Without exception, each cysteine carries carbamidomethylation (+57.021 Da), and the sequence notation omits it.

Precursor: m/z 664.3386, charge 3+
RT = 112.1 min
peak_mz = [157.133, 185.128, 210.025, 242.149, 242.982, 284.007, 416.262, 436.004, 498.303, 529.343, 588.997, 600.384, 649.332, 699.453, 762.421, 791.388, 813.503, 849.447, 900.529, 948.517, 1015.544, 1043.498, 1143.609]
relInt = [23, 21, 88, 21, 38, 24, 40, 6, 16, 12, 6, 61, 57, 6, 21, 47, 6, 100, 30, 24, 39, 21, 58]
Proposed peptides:
  NGKVVMGGDGQVSLGNTVMK	90%
PTMs: none; Error: -1.8 ppm; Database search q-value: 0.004; Taxon: Pseudomonas putida; Neutral mass: 1989.994 Da; Order taken from the database: N1-V5, M6-Q11, G15-K20
Fragment annotation: 498.303 -> b5, 649.332 -> y6, 762.421 -> y7, 849.447 -> y8, 948.517 -> y9, 1043.498 -> b11
Probable co-eluting peptide: IAGADSNVAIGLAR (2+), giving 185.128 -> b2, 242.149 -> b3, 416.262 -> y4, 529.343 -> y5, 600.384 -> y6, 699.453 -> y7, 900.529 -> y9, 1143.609 -> y12

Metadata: This one is from Pseudomonas putida KT2440. Sample conditions: strain: PaW85 (KT2440 isogenic); material: whole cells; genotype: truA deletion; medium: M9 glucose + casamino acids; time: mid-log phase. Protease: trypsin. Spectra were acquired on LTQ Orbitrap XL.